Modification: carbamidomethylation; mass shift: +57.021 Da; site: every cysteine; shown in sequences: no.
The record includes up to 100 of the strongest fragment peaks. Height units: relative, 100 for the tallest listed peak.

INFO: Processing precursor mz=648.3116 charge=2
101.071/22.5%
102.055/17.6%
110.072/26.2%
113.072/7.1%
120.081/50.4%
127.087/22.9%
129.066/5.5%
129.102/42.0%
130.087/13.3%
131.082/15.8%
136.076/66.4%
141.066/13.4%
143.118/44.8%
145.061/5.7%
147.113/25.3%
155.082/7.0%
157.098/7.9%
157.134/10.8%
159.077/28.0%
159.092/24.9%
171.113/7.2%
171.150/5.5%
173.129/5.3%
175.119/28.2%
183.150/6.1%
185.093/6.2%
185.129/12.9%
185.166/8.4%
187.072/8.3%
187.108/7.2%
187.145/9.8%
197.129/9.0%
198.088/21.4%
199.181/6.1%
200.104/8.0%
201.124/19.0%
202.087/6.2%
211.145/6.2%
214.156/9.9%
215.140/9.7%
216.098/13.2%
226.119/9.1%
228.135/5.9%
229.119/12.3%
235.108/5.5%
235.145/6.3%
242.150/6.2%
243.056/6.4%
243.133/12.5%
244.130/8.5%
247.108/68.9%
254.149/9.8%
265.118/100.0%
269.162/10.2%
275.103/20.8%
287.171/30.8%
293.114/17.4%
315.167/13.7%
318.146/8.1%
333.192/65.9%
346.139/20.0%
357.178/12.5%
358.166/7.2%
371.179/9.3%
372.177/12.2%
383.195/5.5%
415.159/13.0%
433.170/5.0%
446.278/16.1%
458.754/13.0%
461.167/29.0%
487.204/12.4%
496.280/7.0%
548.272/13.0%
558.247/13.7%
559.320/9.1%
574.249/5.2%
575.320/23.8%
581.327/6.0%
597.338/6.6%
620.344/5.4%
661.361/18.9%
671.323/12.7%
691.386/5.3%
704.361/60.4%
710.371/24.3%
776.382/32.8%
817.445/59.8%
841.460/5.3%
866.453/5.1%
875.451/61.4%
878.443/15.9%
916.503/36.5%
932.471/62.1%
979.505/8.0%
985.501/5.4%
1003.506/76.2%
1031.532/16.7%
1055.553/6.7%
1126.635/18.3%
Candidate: EYADLEEIWK
Conf.: very high, 99%
Mods: none | Calculated mass: 1294.6081 Da | Share of listed intensity explained: 42% | Bonds covered: 8 of 9 | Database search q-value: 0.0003 | Source protein: Chaperone protein ClpB (clpB, Q9HVN5) | Species: Pseudomonas aeruginosa | Stretches of unproven order: E1-Y2
Explained peaks: 147.11 y1, 333.19 y2, 446.28 y3, 575.32 y4, 704.36 y5, 817.45 y6, 932.47 y7, 1003.51 y8, 293.11 b2, 129.10 y1-H2O, 130.09 y1-NH3, 985.50 y8-H2O, 275.10 b2-H2O, 346.14 b3-H2O, 461.17 b4-H2O, 574.25 b5-H2O, 102.06 a1, 265.12 a2, 372.18 internal-LEE, 487.20 internal-DLEE, 136.08 Y immonium, 159.09 W immonium

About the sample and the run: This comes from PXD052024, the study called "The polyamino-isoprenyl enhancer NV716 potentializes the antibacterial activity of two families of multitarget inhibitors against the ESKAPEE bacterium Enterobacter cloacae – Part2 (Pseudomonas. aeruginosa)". The sample comes from Pseudomonas aeruginosa BWHPSA046. Proteolytic enzyme: trypsin. Which instrument? Q Exactive Plus. Fragments with a clear isotope pattern were recalculated as singly charged ions.